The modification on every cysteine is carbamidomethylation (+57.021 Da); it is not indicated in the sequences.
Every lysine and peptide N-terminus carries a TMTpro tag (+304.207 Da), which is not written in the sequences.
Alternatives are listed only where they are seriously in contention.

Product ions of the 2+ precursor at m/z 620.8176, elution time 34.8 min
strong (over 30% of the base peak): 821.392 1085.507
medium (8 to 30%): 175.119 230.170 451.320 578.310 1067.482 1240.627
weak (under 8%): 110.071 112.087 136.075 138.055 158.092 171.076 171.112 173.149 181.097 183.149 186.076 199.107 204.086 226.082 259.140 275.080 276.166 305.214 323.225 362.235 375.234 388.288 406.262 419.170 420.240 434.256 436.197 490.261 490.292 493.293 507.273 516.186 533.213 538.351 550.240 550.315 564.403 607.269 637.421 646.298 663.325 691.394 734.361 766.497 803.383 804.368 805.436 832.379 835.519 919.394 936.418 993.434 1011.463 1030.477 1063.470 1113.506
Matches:
#1 DSALNCTR (secure)
Formula: C43[13C]7H86N14[15N]2O18S; Monoisotopic mass: 1239.6202 Da; Error: +0.3 ppm; Matched intensity: 36%; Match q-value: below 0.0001
Interpreted peaks: 112.087 = imm(R-NH3); 158.092 = y1-NH3; 175.119 = y1; 259.140 = y2-NH3; 276.166 = y2; 305.214 = tag ion; 419.170 = y3-NH3; 420.240 = b1; 436.197 = y3; 507.273 = b2; 533.213 = y4-NH3; 550.240 = y4; 550.315 = a3; 578.310 = b3; 646.298 = y5-NH3; 663.325 = y5; 691.394 = b4; 734.361 = y6; 803.383 = y7-H2O; 804.368 = y7-NH3; 805.436 = b5; 821.392 = y7; 1240.627 = parent

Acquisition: Taxonomy: Mus musculus. Conditions of this sample: material: chondrocytes; extract: total protein (unenriched); fraction: 05. Digestion protease: trypsin. The instrument in this experiment was Orbitrap Fusion Lumos.